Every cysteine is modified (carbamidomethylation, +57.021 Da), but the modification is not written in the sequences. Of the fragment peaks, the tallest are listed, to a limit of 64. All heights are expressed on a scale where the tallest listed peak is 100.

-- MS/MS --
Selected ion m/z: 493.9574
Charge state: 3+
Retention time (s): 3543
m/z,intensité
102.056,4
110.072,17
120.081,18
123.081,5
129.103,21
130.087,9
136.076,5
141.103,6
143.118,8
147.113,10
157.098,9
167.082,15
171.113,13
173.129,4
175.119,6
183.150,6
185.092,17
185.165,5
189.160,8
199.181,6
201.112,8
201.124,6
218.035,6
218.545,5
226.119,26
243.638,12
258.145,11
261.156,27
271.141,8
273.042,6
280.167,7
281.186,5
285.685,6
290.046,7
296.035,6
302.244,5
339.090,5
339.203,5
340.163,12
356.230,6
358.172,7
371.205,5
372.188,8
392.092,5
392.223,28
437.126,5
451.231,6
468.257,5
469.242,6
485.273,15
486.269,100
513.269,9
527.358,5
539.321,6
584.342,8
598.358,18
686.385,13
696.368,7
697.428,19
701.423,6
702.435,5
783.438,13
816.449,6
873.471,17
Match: LK[+114.0429]ELVPSIPQNK 0.99
Elemental formula: C66H114N18O20
Precursor mass error: +3.2 ppm
Explained intensity: 61%
Backbone bonds with an ion: 8 of 11
Source protein: DNA-binding protein inhibitor ID-2 (ID2, Q02363)
Position in protein: 46-57
Species: Homo sapiens
Observed mass: 1478.850 Da
Order not shown by the fragments: L1-K2, S7-I8, P9-Q10
Assigned peaks: 486.27 y4, 392.22 y7^2+, 261.16 y2, 226.12 internal-PQ, 129.10 y1-H2O, 697.43 b5, 598.36 b4, 185.09 internal-PS, 167.08 internal-PS-H2O, 485.27 b3, 783.44 y7, 686.39 y6, 243.64 y4^2+, 340.16 internal-PQN, 147.11 y1, 157.10 internal-PS-CO, 130.09 y1-NH3, 372.19 y3-NH3, 584.34 internal-K[+114.0429]ELV, 469.24 y4-NH3, 356.23 b2, 201.12 internal-SI, 371.21 y3-H2O, 339.20 b2-NH3, 468.26 y4-H2O, 173.13 internal-SI-CO, 102.06 E immonium

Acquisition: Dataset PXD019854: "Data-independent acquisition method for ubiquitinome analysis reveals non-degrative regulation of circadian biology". The analysed material came from Homo sapiens. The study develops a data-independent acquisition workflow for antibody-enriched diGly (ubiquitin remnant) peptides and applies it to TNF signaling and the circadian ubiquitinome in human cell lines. The sample: strain: U2OS; material: cells; treatment: MG132 (proteasome inhibitor); dose: 10 µM; time: 4 h; medium: DMEM with 10% fetal bovine serum; extract: diGly (K-ε-GG) antibody enrichment; fraction: pool P1. Proteins were proteolysed with trypsin. Mass spectrometer: Q Exactive. Fragmentation method: HCD.